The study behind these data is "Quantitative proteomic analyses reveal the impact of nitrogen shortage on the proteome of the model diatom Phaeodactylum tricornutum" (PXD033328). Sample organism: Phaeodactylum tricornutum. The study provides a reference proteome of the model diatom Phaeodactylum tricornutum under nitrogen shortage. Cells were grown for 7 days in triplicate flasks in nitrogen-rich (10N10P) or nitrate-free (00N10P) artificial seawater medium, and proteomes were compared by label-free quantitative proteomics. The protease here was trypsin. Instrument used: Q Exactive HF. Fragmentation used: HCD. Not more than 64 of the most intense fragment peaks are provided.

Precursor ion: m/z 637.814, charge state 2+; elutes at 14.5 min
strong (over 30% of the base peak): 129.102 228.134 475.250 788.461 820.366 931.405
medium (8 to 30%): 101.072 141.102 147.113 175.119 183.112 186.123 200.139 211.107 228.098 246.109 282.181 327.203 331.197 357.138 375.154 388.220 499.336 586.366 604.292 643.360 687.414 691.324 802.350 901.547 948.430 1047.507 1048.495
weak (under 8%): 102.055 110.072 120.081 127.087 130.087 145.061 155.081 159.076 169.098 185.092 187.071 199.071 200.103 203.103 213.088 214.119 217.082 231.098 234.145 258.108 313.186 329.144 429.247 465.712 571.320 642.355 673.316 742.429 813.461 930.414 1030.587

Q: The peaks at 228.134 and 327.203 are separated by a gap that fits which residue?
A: The gap is 99.069, which matches valine (V), residue mass 99.068.

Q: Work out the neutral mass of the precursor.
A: M = (m/z − 1.00728) × 2 = 1273.613 Da.

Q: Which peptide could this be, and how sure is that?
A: LNVQESESGPSK, 99%

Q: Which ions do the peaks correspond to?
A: {"147.113": "y1+", "234.145": "y2+", "331.197": "y3+", "388.220": "y4+", "475.250": "y5+", "604.292": "y6+", "691.324": "y7+", "820.366": "y8+", "948.430": "y9+", "1047.507": "y10+", "228.134": "b2+", "327.203": "b3+", "129.102": "y1-H2O+", "130.087": "y1-NH3+", "313.186": "y3-H2O+", "673.316": "y7-H2O+", "802.350": "y8-H2O+", "930.414": "y9-H2O+", "931.405": "y9-NH3+", "465.712": "y9-H2O++", "211.107": "b2-NH3+", "200.139": "a2+", "127.087": "GP-CO internal", "155.081": "GP internal", "185.092": "PS internal", "186.123": "NV-CO internal", "199.071": "ES-H2O internal", "214.119": "NV internal", "217.082": "ES internal", "258.108": "QE internal", "329.144": "SGPS internal", "101.072": "immonium Q", "102.055": "immonium E"}
Probably co-isolated: SGTEITTSPVKR/2 at m/z 638.35, with b2+ 145.061, y1+ 175.119, b3+ 246.109, b4+ 375.154, y4+ 499.336, y5+ 586.366, y6+ 687.414, y7+ 788.461, y8+ 901.547, y9+ 1030.587